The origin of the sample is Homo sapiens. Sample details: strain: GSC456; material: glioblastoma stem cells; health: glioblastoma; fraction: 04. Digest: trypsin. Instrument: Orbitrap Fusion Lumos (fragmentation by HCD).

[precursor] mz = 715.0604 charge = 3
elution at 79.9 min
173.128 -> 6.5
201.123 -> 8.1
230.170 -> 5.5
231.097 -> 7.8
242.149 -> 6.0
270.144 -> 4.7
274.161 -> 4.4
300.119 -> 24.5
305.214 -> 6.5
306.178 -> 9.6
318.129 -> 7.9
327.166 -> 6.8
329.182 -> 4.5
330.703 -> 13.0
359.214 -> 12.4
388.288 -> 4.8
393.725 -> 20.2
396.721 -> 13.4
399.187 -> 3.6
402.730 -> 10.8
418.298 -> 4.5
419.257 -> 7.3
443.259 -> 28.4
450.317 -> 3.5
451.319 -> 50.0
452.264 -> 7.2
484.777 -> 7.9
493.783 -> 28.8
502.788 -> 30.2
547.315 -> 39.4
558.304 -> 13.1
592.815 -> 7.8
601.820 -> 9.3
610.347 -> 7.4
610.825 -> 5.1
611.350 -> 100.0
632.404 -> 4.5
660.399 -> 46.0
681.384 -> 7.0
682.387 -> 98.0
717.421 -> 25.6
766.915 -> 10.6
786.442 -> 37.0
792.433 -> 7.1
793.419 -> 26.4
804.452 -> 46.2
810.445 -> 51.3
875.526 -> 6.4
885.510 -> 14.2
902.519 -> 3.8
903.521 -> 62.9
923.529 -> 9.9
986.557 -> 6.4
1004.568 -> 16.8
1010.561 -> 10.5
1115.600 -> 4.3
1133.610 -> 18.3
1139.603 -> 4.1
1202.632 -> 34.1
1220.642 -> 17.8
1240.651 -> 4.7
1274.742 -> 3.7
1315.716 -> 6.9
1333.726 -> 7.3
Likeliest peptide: [TMTpro]-NQIGSVTESLQAC[Carbamidomethyl]K[TMTpro]
Reliability: 80%
Runners-up: [TMTpro]-NQIGSVTESIQAC[Carbamidomethyl]K[TMTpro], 20%
The sequence fits with Ile and with Leu.
Precursor neutral mass: 2142.159 Da
Peak assignments (first sequence): y(2) at 611.35 | y(3) at 682.39 | b(6) at 903.52 | y(4) at 810.45 | y(1) at 451.32 | b(5) at 804.45 | b(3) at 660.40 | b(2) at 547.32 | b(5)-H2O at 786.44 | b(9)-H2O at 1202.63 | y(4)-NH3 at 793.42 | b(4) at 717.42 | internal TES-H2O at 300.12 | b(8) at 1133.61 | b(9) at 1220.64 | b(7) at 1004.57 | b(6)-H2O at 885.51 | y(6) at 1010.56 | y(5) at 923.53 | y(2) 2+ at 306.18 | internal VT at 201.12 | internal TES at 318.13 | internal TE at 231.10 | b(1) at 419.26 | b(10) at 1333.73 | y(4)-H2O at 792.43 | b(10)-H2O at 1315.72 | internal VT-CO at 173.13 | tag ion at 305.21 | a(6) at 875.53 | b(7)-H2O at 986.56 | internal QI at 242.15 | y(8) at 1240.65 | a(3) at 632.40 | internal SLQ at 329.18 | b(8)-H2O at 1115.60 | y(7) at 1139.60